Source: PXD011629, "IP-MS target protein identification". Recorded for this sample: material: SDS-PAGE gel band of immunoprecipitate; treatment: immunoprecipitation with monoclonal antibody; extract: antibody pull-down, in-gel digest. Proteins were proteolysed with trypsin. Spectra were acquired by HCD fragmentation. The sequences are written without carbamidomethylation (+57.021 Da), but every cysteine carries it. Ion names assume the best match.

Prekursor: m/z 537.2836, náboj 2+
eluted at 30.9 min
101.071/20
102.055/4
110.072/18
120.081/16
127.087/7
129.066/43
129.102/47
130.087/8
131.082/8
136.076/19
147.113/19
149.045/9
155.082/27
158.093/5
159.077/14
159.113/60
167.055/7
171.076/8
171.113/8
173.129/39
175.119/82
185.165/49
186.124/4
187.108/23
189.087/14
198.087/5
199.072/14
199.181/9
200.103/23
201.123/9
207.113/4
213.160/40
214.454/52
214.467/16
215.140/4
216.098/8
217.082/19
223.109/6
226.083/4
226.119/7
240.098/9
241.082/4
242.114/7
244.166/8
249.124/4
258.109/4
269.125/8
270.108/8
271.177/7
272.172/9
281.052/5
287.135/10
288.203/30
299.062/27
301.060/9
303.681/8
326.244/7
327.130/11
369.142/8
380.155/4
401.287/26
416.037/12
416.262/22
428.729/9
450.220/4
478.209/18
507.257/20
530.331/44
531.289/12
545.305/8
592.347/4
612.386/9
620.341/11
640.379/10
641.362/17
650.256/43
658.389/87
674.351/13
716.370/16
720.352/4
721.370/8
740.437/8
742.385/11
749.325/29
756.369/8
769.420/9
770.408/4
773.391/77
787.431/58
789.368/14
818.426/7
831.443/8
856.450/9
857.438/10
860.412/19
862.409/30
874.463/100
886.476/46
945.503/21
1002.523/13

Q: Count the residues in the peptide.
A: 10 residues in total.

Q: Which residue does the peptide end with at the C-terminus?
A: R = arginine.

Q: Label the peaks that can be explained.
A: 101.071: a2, 102.055: imm(E), 129.066: b2, 158.093: y1-NH3, 175.119: y1, 198.087: int GAS-H2O, 200.103: b3, 216.098: int GAS, 269.125: b4-H2O, 271.177: y2-NH3, 287.135: b4, 288.203: y2, 401.287: y3, 428.729: y7-H2O++, 530.331: y4, 640.379: y5-H2O, 641.362: y5-NH3, 658.389: y5, 769.420: y6-H2O, 770.408: y6-NH3, 787.431: y6, 856.450: y7-H2O, 857.438: y7-NH3, 874.463: y7, 945.503: y8, 1002.523: y9

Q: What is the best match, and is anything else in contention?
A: AGASEQELLR (prob. 99%)

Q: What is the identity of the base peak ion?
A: m/z 874.463 is labelled y7, which refers to the last 7 residues (SEQELLR), charge 1+.

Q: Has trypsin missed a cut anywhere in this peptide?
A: No, none.

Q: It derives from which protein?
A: Molybdenum cofactor biosynthesis protein 1 (MOCS1, Q9NZB8, Homo sapiens), residues 344 to 353.

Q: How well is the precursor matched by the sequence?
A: From the calculated m/z, 537.2829, an error of +1.3 ppm follows.